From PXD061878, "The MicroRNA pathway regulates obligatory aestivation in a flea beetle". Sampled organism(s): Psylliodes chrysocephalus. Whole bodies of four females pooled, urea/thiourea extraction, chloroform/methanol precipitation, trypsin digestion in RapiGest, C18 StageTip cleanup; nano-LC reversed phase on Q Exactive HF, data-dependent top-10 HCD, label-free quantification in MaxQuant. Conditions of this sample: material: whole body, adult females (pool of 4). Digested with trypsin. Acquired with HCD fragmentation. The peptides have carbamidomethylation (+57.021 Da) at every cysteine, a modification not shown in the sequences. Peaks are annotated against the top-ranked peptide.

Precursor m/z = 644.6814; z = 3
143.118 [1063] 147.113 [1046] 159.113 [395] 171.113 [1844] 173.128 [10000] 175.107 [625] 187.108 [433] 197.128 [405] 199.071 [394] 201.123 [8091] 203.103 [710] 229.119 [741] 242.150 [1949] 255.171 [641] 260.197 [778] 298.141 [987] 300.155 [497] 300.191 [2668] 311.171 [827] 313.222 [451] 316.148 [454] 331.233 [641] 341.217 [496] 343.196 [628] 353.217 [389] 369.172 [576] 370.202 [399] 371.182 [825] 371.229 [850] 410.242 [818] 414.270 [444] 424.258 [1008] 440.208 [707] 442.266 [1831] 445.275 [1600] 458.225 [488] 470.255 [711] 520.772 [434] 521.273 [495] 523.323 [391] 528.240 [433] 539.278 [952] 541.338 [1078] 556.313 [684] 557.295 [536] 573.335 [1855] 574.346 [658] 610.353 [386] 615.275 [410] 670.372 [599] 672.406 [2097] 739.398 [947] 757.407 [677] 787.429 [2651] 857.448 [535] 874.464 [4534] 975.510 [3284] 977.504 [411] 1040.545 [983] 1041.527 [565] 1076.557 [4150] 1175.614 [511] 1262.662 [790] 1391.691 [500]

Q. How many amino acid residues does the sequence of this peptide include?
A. Residues: 19.

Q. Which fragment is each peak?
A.
y1	147.11
y2	260.20
y3	331.23
y4	445.28
y5	573.34
y6	672.41
y7	787.43
y8	874.46
y9	975.51
y10	1076.56
y11	1175.61
y12	1262.66
y13	1391.69
b2	201.12
b3	300.19
b4	371.23
b5	442.27
b6	541.34
b7	670.37
b8	757.41
y3-H2O	313.22
y5-NH3	556.31
b4-H2O	353.22
b5-H2O	424.26
b6-H2O	523.32
b8-H2O	739.40
a2	173.13
a5	414.27
int. VA-CO	143.12
int. SV-CO	159.11
int. VA	171.11
int. TT-CO	175.11
int. SV	187.11
int. TT	203.10
int. VE	229.12
int. VAA	242.15
int. VES-H2O	298.14
int. AVE	300.16
int. VES	316.15
int. VAAV	341.22

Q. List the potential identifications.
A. SLVAAVESVTTSDVQNALK
How sure: very high

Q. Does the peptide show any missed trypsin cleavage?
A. None present.

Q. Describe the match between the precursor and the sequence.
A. The theoretical value, m/z 644.6810, yields a relative error of +0.6 ppm.

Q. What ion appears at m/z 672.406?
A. The peak at m/z 672.406 is assigned to y6, which represents the last 6 residues (VQNALK), charge 1+.